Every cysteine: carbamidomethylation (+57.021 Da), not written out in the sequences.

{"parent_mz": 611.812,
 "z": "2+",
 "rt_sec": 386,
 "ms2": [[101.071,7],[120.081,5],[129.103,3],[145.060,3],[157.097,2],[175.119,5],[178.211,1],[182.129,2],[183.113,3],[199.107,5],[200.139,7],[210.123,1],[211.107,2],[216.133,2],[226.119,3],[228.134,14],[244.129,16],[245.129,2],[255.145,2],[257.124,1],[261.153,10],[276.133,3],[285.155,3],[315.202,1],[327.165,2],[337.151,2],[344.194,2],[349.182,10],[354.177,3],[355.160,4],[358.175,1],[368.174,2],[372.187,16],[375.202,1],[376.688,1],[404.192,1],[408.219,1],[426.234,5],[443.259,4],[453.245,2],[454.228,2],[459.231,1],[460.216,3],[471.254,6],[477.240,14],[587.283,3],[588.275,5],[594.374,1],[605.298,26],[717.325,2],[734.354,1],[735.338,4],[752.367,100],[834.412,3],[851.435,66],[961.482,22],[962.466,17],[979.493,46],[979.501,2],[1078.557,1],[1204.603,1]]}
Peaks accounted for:
175.119	y1 +R
349.182	y3 +SS
477.240	y4 +Q
605.298	y5 +Q
752.367	y6 +F
376.688	y6(2+)
851.435	y7 +V
979.493	y8 +Q
1078.557	y9 +V
145.060	b2 +SG
244.129	b3 +V
372.187	b4 +Q
471.254	b5 +V
459.231	y4-H2O
460.216	y4-NH3
587.283	y5-H2O
588.275	y5-NH3
734.354	y6-H2O
735.338	y6-NH3
368.174	y6-NH3(2+)
834.412	y7-NH3
962.466	y8-NH3
226.119	b3-H2O
354.177	b4-H2O
355.160	b4-NH3
453.245	b5-H2O
454.228	b5-NH3
216.133	a3
344.194	a4
443.259	a5
129.103	int(GV-CO)
157.097	int(GV)
200.139	int(VQ-CO)
228.134	int(VQ)
257.124	int(QQ)
276.133	int(FQ)
285.155	int(GVQ)
375.202	int(QVF)
404.192	int(FQQ)
101.071	immonium Q
120.081	immonium F
Possible peptides:
* SGVQVFQQSSR (prob. 0.99)
Modified residues: none
Molecular formula: C51H83N17O18
Calculated mass: 1221.6102 Da
Explained intensity: 86%
Cleavages seen: 8 of 10
Measured neutral mass: 1221.609 Da
Residues the ladder does not order: S1-G2

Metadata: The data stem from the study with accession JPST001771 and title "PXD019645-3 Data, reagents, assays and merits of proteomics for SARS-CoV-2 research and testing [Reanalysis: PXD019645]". Sample details: material: cells. The digestion used trypsin. Instrument used: Orbitrap Fusion Lumos.